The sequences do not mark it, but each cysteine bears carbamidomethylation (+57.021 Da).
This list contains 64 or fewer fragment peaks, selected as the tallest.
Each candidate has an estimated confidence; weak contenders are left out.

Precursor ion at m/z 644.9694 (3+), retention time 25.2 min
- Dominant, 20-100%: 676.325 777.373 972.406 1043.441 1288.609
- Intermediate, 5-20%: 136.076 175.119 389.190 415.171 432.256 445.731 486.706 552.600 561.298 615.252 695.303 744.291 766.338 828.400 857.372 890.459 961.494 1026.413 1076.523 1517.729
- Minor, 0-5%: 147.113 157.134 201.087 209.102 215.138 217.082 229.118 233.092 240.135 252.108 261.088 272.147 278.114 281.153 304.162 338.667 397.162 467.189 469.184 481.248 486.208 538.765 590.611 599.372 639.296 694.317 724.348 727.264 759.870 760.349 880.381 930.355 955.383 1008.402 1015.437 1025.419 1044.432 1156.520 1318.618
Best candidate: YNHAEELDAITDEKER (confidence 99%)
Precursor error: +0.1 ppm | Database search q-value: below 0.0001 | Taxon: Sordaria macrospora | Precursor neutral mass: 1931.886 Da
Fragment annotation: 175.119 y1 | 304.162 y2 | 432.256 y3 | 561.298 y4 | 281.153 y4(2+) | 676.325 y5 | 338.667 y5(2+) | 777.373 y6 | 389.190 y6(2+) | 890.459 y7 | 445.731 y7(2+) | 961.494 y8 | 481.248 y8(2+) | 1076.523 y9 | 538.765 y9(2+) | 724.348 y12(2+) | 759.870 y13(2+) | 828.400 y14(2+) | 552.600 y14(3+) | 590.611 y15(3+) | 278.114 b2 | 415.171 b3 | 486.208 b4 | 615.252 b5 | 744.291 b6 | 857.372 b7 | 972.406 b8 | 486.706 b8(2+) | 1043.441 b9 | 1156.520 b10 | 272.147 y4-H2O(2+) | 760.349 y6-NH3 | 261.088 b2-NH3 | 397.162 b3-H2O | 469.184 b4-NH3 | 727.264 b6-NH3 | 955.383 b8-NH3 | 1026.413 b9-NH3 | 639.296 p-NH3(3+) | 201.087 internal-AE | 209.102 internal-HA | 215.138 internal-IT | 217.082 internal-TD | 229.118 internal-LD | 252.108 internal-NH | 467.189 internal-HAEE | 136.076 Imm-Y

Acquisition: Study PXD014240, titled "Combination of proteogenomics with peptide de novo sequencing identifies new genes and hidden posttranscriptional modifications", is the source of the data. The sample analysed here came from Sordaria macrospora. The sample: strain: R19027 (wild type); genotype: wild type; genome: PRJNA391581; material: mycelium; time: 7 days; medium: BMM liquid medium; method: trypsin digestion, pH 8. Digestion protease: trypsin.